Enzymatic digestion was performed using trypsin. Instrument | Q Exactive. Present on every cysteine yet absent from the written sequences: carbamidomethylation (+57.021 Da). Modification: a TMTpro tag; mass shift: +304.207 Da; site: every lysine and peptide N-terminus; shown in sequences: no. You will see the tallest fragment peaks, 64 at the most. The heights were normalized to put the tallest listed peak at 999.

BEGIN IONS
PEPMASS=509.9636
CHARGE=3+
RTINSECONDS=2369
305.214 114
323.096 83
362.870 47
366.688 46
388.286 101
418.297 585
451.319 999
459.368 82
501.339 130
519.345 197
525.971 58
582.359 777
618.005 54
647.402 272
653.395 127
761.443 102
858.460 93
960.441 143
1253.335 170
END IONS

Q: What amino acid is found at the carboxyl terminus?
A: K, lysine.

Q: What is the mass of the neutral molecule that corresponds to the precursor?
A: The value is 1526.869 Da, the product of (m/z − 1.00728) and 3.

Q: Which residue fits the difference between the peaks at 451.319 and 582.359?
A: Gap of 131.040 observed, consistent with residue mass 131.040 for methionine (M).

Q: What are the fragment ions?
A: intact tag 305.214, b1 418.297, y1 451.319, b2-H2O 501.339, b2 519.345, y2 582.359, b3 647.402, y3 653.395, b4 761.443, b5-NH3 858.460

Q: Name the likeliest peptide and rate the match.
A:
#1 ITQNNAMK (99%)